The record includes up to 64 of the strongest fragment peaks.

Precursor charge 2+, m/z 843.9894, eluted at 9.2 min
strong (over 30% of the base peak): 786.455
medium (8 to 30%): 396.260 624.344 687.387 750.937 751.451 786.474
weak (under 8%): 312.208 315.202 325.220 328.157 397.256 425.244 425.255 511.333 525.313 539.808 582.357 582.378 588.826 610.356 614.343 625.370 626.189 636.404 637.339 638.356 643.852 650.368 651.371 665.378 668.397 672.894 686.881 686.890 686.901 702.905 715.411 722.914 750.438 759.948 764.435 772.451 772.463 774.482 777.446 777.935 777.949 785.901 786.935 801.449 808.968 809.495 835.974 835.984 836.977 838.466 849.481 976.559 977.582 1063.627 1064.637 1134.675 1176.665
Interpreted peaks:
y3	315.202
y5	511.333
y6	582.357
y9	838.466
y11	1063.627
y12	1134.675
y16 2+	759.948
b5	425.255
b7	624.344
b9	849.481
b13	1176.665
b13 2+	588.826
b15 2+	686.890
b16 2+	750.937
b17 2+	786.455
y4-H2O	396.260
y8-NH3	764.435
y15-NH3 2+	687.387
b17-H2O 2+	777.446
b17-NH3 2+	777.935
a5	397.256
b17-H2O 2+ iso1	777.949
y11 iso1	1064.637
Top candidate: APKGAQAPKGAQAPVKAP
Confidence in the match: 99%
Other contenders: none in contention
Formula: C75H127N23O21; Mass error: +3.9 ppm; Share of listed intensity explained: 61%; Bonds covered: 10 of 17; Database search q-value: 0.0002

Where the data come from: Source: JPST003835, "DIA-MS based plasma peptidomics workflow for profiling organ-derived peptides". organism=Mus musculus. Recorded for this sample: material: pancreas; extract: endogenous peptide extract. No digest: the peptides were measured without adding a protease. Measurements were performed with timsTOF HT as the instrument.